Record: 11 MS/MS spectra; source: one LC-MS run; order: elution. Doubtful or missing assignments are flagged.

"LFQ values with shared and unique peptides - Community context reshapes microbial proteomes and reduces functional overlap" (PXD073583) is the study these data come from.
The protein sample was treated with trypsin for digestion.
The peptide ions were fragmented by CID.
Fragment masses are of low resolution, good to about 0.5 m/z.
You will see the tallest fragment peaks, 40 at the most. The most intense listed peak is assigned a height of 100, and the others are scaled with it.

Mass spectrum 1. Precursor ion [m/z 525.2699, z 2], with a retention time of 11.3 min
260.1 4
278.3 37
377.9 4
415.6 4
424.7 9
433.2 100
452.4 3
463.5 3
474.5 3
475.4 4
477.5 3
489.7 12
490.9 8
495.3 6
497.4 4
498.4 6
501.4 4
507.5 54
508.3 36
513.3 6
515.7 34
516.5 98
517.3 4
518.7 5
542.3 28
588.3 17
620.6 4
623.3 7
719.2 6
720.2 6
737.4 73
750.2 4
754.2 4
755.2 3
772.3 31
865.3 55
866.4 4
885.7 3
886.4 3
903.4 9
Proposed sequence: AIKNDTEMK (confidence 0.98)
Formula: C43H76N12O16S; Precursor mass error: +2.8 ppm; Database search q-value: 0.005; Measured neutral mass: 1048.525 Da
What each peak is:
| m/z | ion |
|---|---|
| 278.3 | y2 |
| 508.3 | y4 |
| 623.3 | y5 |
| 737.4 | y6 |
| 865.3 | y7 |
| 433.2 | y7++ |
| 489.7 | y8++ |
| 542.3 | b5 |
| 772.3 | b7 |
| 903.4 | b8 |
| 260.1 | y2-H2O |
| 516.5 | parent-H2O++ |
| 866.4 | y7 iso1 |

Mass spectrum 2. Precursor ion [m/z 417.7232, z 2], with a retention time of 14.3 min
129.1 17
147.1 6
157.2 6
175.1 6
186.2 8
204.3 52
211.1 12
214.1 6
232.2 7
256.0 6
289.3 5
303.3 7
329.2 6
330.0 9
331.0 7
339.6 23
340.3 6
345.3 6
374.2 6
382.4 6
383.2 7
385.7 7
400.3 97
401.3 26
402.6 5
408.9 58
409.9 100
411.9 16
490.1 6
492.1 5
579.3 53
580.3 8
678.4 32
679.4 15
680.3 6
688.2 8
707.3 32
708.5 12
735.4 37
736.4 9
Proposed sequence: VGVSM(+15.99)PTK (confidence 0.95)
Formula: C35H63N9O12S; Precursor mass error: +0.2 ppm; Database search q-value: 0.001; Measured neutral mass: 833.432 Da
What each peak is:
| m/z | ion |
|---|---|
| 147.1 | y1 |
| 345.3 | y3 |
| 492.1 | y4 |
| 579.3 | y5 |
| 678.4 | y6 |
| 339.6 | y6++ |
| 735.4 | y7 |
| 157.2 | b2 |
| 256.0 | b3 |
| 490.1 | b5 |
| 688.2 | b7 |
| 129.1 | a2 or y1-H2O |
| 408.9 | parent-H2O++ |
| 580.3 | y5 iso1 |
| 679.4 | y6 iso1 |
| 736.4 | y7 iso1 |

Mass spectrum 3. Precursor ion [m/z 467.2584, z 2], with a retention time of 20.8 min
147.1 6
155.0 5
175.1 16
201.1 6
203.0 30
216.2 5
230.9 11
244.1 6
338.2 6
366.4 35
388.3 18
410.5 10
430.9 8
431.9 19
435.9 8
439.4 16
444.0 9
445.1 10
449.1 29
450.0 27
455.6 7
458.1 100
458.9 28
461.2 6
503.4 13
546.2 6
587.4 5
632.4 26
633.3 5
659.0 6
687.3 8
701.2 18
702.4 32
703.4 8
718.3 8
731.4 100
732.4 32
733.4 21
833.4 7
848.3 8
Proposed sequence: AMVEDLKK (confidence 0.98)
Formula: C40H72N10O13S; Precursor mass error: +2.3 ppm; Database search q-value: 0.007; Measured neutral mass: 932.502 Da
What each peak is:
| m/z | ion |
|---|---|
| 147.1 | y1 |
| 388.3 | y3 |
| 503.4 | y4 |
| 632.4 | y5 |
| 731.4 | y6 |
| 366.4 | y6++ |
| 431.9 | y7++ |
| 203.0 | b2 |
| 546.2 | b5 |
| 175.1 | a2 |
| 458.1 | parent-H2O++ |
| 633.3 | y5 iso1 |
| 732.4 | y6 iso1 |

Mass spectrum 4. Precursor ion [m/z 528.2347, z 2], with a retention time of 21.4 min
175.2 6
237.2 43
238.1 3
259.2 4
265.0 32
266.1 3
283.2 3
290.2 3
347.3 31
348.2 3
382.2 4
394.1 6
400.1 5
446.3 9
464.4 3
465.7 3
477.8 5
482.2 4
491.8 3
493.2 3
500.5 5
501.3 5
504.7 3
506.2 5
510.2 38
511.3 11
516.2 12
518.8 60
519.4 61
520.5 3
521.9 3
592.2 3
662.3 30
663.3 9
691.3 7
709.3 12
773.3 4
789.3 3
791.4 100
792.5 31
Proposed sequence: TYEESVGDR (confidence 0.99)
Formula: C43H66N12O19; Precursor mass error: -1.8 ppm; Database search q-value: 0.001; Measured neutral mass: 1054.455 Da
What each peak is:
| m/z | ion |
|---|---|
| 175.2 | y1 |
| 290.2 | y2 |
| 347.3 | y3 |
| 446.3 | y4 |
| 662.3 | y6 |
| 791.4 | y7 |
| 477.8 | y8++ |
| 265.0 | b2 |
| 394.1 | b3 |
| 709.3 | b6 |
| 516.2 | y5-NH3 |
| 773.3 | y7-H2O |
| 592.2 | b5-H2O |
| 691.3 | b6-H2O |
| 237.2 | a2 |
| 519.4 | parent-H2O++ |
| 663.3 | y6 iso1 |
| 792.5 | y7 iso1 |

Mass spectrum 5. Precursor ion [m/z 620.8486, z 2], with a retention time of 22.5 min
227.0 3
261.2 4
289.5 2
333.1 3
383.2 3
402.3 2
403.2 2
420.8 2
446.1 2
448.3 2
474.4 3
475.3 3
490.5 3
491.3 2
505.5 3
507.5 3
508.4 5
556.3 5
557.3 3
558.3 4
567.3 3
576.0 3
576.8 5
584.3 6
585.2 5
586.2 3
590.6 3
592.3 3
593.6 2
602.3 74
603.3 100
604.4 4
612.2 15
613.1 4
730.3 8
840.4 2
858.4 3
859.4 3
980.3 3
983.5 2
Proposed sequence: none found
Measured neutral mass: 1239.683 Da

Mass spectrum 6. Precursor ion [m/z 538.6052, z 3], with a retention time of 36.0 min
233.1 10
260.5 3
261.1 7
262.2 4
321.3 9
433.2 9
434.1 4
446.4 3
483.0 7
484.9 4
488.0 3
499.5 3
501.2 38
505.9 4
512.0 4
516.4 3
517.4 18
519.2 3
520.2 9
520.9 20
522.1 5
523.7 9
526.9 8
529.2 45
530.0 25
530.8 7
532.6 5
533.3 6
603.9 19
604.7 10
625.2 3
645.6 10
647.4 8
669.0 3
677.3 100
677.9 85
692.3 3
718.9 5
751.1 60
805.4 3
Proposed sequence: IFM(+15.99)NQVGFKPDSSK (confidence 0.98)
Formula: C72H112N18O22S; Precursor mass error: +1.1 ppm; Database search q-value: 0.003; Measured neutral mass: 1612.794 Da
What each peak is:
| m/z | ion |
|---|---|
| 321.3 | y3 |
| 533.3 | y5 |
| 433.2 | y8++ |
| 483.0 | y9++ |
| 603.9 | y11++ |
| 677.3 | y12++ |
| 751.1 | y13++ |
| 501.2 | y13+++ |
| 261.1 | b2 |
| 647.4 | b11++ |
| 233.1 | a2 |

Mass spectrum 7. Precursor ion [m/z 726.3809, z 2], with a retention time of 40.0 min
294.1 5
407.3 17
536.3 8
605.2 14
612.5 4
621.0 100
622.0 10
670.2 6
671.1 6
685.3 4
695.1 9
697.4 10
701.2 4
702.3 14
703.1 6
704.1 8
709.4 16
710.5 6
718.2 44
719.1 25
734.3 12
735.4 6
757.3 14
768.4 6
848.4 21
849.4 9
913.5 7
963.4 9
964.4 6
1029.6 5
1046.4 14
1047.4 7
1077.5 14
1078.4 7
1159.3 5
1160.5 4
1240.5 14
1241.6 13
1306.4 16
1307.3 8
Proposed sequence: unknown
Measured neutral mass: 1450.747 Da

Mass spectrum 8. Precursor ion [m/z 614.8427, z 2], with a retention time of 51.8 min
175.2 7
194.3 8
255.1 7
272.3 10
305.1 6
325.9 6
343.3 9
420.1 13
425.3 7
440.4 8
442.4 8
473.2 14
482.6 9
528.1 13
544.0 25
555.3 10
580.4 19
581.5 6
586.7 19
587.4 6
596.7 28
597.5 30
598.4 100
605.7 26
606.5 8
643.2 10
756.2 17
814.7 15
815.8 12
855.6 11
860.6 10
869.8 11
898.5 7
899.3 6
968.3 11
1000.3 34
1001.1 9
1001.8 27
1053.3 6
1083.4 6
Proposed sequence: VEDADIIVLNK (confidence 0.85)
Formula: C54H93N13O19; Precursor mass error: -0.2 ppm; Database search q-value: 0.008; Measured neutral mass: 1227.671 Da
What each peak is:
| m/z | ion |
|---|---|
| 473.2 | y4 |
| 1000.3 | y9 |
| 643.2 | b6 |
| 756.2 | b7 |
| 855.6 | b8 |
| 968.3 | b9 |
| 325.9 | b3-H2O |
| 605.7 | parent-H2O++ |
| 1001.1 | y9 iso1 |

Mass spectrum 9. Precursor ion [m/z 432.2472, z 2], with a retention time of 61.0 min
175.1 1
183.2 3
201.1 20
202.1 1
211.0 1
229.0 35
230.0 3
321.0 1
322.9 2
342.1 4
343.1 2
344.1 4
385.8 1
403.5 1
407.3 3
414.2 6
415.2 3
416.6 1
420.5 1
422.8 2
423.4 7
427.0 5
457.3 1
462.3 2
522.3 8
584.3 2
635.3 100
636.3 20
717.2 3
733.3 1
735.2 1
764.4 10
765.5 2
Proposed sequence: VELDFLK (confidence 0.85)
Formula: C41H66N8O12; Precursor mass error: -0.2 ppm; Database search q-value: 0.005; Measured neutral mass: 862.480 Da
What each peak is:
| m/z | ion |
|---|---|
| 407.3 | y3 |
| 522.3 | y4 |
| 635.3 | y5 |
| 764.4 | y6 |
| 229.0 | b2 |
| 342.1 | b3 |
| 717.2 | b6 |
| 201.1 | a2 |
| 423.4 | parent-H2O++ |
| 636.3 | y5 iso1 |
| 765.5 | y6 iso1 |

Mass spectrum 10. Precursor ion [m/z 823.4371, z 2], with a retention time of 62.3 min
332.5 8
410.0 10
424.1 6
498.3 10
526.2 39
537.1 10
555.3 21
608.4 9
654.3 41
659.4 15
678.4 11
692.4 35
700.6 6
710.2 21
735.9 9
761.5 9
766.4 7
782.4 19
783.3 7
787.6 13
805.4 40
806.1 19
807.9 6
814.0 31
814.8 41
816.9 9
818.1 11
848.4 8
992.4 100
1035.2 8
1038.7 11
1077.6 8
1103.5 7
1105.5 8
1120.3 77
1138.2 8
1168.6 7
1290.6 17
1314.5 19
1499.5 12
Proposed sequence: none found
Measured neutral mass: 1644.860 Da

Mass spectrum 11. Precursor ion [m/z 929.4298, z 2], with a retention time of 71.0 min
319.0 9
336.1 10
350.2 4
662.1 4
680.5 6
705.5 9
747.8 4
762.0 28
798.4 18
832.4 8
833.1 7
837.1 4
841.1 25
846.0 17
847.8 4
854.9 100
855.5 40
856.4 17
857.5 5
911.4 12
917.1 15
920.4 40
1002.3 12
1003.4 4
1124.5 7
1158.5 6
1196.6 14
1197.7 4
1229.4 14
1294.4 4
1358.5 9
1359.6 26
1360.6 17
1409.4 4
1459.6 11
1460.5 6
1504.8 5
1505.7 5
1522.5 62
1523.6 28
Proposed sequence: none found
Measured neutral mass: 1856.845 Da